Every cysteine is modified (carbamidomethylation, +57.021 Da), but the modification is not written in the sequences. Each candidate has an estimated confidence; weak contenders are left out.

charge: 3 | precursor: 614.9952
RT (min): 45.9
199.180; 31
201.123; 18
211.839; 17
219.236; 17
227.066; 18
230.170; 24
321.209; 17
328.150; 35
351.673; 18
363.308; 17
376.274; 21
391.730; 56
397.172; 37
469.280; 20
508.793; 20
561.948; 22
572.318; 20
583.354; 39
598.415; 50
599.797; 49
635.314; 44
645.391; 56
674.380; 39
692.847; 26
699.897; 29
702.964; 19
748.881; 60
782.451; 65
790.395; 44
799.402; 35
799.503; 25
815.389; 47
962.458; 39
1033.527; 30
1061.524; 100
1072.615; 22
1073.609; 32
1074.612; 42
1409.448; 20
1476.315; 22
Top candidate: (+42.01)-SDSIDRVFVHALNTVK
Confidence in the match: confident
Other contenders: none close
Chemical formula: C81H131N23O26
Monoisotopic mass: 1841.9636 Da
Precursor error: +0.1 ppm
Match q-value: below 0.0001
Taxon: Chaetomium thermophilum
Measured neutral mass: 1841.964 Da
Order taken from the database: S1-I4, D5-V7, L12-N13, V15-K16
Fragment annotation:
201.12	internal SI
227.07	b2-H2O
391.73	y7^2
599.80	b10^2
635.31	b11^2
645.39	y6
699.90	y12^2
748.88	b13^2
782.45	y7
790.40	b14-H2O^2
799.40	b14^2
815.39	b7
962.46	b8
1033.53	a9
1061.52	b9

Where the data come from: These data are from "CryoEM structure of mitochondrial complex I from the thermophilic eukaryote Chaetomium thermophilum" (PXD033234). Source organism: Thermochaetoides thermophila. Conditions of this sample: material: purified mitochondrial complex I. Enzyme: trypsin. Fragmentation by HCD; spectra measured on Orbitrap Fusion Lumos.